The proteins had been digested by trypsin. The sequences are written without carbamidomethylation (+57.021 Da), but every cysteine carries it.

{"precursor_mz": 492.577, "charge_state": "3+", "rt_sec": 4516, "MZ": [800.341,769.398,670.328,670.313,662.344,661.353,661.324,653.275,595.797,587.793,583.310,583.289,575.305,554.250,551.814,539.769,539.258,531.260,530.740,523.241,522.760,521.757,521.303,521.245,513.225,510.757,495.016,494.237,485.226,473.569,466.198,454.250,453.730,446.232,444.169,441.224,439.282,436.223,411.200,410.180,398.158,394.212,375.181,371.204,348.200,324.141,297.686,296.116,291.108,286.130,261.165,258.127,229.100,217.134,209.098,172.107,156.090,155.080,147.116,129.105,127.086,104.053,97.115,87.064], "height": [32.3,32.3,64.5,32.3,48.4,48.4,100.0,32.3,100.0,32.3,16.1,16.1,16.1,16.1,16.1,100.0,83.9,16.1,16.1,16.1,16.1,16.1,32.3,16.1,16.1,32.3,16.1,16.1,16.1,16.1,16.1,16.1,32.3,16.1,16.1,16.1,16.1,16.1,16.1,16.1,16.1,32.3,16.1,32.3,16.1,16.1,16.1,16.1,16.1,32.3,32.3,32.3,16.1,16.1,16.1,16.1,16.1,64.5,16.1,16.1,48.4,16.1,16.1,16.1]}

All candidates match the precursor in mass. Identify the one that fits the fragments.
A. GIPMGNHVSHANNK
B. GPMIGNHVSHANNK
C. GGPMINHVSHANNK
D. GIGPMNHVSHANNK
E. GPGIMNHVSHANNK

B.

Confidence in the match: 99%
Explained peaks:
y1: 147.116
y2: 261.165
y4: 446.232
y5: 583.289
y6: 670.328
y7: 769.398
y8^2: 453.730
y9^2: 510.757
y10^2: 539.258
y11^2: 595.797
y12^2: 661.324
y12^3: 441.224
y13^3: 473.569
b2: 155.080
b3: 286.130
y1-H2O: 129.105
y6-NH3: 653.275
y10-NH3^2: 530.740
a2: 127.086
a3: 258.127
PM internal: 229.100
SHAN internal: 410.180
immonium M: 104.053
y10^2 iso1: 539.769